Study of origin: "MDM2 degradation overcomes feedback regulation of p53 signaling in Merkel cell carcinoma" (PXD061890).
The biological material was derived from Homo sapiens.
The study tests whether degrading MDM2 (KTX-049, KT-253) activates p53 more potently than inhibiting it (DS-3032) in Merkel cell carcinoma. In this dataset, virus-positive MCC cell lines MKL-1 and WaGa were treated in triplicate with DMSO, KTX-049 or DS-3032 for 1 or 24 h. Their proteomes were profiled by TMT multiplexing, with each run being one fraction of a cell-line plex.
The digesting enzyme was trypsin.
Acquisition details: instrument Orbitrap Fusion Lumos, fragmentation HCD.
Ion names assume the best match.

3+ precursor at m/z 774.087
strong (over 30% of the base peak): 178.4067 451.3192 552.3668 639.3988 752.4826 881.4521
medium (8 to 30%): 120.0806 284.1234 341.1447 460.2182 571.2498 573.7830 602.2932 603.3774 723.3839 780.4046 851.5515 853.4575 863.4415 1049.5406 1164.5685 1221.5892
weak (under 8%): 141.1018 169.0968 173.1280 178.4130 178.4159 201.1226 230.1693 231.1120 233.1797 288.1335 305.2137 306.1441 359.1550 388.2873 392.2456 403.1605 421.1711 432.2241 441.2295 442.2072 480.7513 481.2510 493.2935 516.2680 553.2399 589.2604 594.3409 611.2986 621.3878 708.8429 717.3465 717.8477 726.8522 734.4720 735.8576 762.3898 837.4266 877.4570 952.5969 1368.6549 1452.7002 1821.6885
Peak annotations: {"451.3192": "y1 +K[+304.2071]", "552.3668": "y2 +T", "639.3988": "y3 +S", "752.4826": "y4 +L", "851.5515": "y5 +V", "952.5969": "y6 +T", "392.2456": "b1 +[+304.2071]-S", "493.2935": "b2 +T", "594.3409": "b3 +T", "723.3839": "b4 +E", "780.4046": "b5 +G", "881.4521": "b6 +T", "1049.5406": "b8 +PA", "1164.5685": "b9 +D", "1221.5892": "b10 +G", "1368.6549": "b11 +F", "621.3878": "y3-18", "734.4720": "y4-18", "762.3898": "b5-18", "863.4415": "b6-18", "853.4575": "a6", "141.1018": "int PA-28", "169.0968": "int PA", "173.1280": "int TV-28", "201.1226": "int TV", "284.1234": "int PAD", "288.1335": "int GFT-18", "306.1441": "int GFT", "341.1447": "int PADG", "421.1711": "int DGFT", "589.2604": "int PADGFT", "120.0806": "F immonium", "305.2137": "intact tag"}
Candidate: [+304.2071]-STTEGTPADGFTVLSTK[+304.2071] (confident, 99%)
Modified residues: a TMTpro tag on the N-terminus and a TMTpro tag on K17
Formula: C89[13C]14H168N20[15N]4O35
Matched intensity: 65%
Cleavages seen: 15 of 16
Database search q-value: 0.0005
Protein: Core histone macro-H2A.1 (MACROH2A1, O75367)
Protein positions: 173-189
Measured neutral mass: 2319.239 Da
Order not fixed by the main ion series: P7-A8